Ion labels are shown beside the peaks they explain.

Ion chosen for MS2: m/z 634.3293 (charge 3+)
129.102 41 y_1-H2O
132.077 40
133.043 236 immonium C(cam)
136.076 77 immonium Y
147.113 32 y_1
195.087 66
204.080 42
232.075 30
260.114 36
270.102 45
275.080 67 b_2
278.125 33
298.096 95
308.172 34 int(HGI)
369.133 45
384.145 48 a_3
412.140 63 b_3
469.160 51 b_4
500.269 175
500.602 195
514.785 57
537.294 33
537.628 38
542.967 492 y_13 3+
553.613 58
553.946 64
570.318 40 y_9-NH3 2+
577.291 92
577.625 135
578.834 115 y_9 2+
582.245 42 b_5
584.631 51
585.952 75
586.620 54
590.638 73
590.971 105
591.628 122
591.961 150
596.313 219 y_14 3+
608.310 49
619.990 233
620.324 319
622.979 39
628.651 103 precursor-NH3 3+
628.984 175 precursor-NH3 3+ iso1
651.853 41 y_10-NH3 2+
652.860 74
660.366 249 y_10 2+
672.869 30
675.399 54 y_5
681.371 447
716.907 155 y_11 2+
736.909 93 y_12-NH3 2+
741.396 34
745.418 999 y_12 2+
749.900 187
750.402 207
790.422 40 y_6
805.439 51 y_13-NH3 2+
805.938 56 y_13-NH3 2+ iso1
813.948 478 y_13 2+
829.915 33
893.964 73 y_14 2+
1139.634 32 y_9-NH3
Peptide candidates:
  [Carbamyl]-AC[Carbamidomethyl]HGIYPLRDVC[Carbamidomethyl]IRK (fairly confident)
Chemical formula: C81H133N27O22S2 | Calculated mass: 1899.9560 Da | Precursor mass error: +5.3 ppm | Matched intensity: 54% | Cleavages seen: 9 of 14 | Protein's organism: Trichoplusia ni

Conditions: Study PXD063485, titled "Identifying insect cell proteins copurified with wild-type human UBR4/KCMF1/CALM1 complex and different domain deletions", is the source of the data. Source organism: Trichoplusia ni. Sample details: strain: High Five cells; material: purified recombinant human UBR4/KCMF1/CALM1 complex with copurified insect proteins; extract: HisTrap affinity and size-exclusion purification. Digestion of the proteins employed trypsin. Spectra were acquired by HCD fragmentation; the instrument was Orbitrap Exploris 480.